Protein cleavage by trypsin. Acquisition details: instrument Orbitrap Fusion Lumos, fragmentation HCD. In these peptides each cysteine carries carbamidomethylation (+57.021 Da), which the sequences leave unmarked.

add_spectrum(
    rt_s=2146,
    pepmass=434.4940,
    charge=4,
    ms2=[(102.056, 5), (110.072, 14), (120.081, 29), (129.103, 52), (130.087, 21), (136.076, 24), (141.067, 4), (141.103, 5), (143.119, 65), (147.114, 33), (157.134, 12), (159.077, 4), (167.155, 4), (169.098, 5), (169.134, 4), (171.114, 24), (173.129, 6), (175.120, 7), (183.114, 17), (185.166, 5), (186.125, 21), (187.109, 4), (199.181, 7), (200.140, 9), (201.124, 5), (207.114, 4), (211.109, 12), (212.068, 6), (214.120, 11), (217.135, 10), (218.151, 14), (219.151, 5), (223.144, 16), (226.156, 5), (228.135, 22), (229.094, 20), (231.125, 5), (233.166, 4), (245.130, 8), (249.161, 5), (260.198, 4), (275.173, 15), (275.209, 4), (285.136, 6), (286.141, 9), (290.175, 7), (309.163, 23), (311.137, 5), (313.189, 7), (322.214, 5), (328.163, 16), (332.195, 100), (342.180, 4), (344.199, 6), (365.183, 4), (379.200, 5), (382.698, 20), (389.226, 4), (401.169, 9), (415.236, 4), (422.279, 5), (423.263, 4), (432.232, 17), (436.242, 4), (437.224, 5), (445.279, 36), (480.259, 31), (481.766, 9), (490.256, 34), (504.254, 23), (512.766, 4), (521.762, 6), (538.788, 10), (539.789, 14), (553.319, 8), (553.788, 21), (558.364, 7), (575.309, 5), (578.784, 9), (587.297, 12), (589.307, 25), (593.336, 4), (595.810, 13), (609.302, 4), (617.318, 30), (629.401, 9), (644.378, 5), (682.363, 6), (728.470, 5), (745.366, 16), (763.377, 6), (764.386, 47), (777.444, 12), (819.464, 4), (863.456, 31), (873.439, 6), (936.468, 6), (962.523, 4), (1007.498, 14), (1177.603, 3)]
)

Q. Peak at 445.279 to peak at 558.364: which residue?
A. The interval measures 113.085 and matches leucine or isoleucine (L/I), residue mass 113.084.

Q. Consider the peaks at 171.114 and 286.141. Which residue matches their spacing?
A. Gap: 115.027 | Match: aspartate (D) | Residue mass: 115.027

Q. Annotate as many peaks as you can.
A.
  147.11 y1 +K
  218.15 y2 +A
  275.17 y3 +G
  332.20 y4 +G
  445.28 y5 +I
  223.14 y5(2+)
  558.36 y6 +I
  629.40 y7 +A
  728.47 y8 +V
  171.11 b2 +AV
  286.14 b3 +D
  401.17 b4 +D
  763.38 b7 +PKH
  1007.50 b9 +PF
  504.25 b9(2+)
  553.79 b10(2+) +V
  1177.60 b11 +A
  589.31 b11(2+)
  129.10 y1-H2O
  130.09 y1-NH3
  200.14 y2-H2O
  201.12 y2-NH3
  745.37 b7-H2O
  143.12 a2
  344.20 int PFV
  415.24 int PFVA
  110.07 immonium H
  120.08 immonium F

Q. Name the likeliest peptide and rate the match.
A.
#1 AVDDPKHPFVAIIGGAK: confident
Apparently also in the isolation window: LNNVVFHFTGR (3+, m/z 435.23): y1 175.12, b2 228.14, b3 342.18, y4 480.26, y5 617.32, y6 764.39, y7 863.46, y8 962.52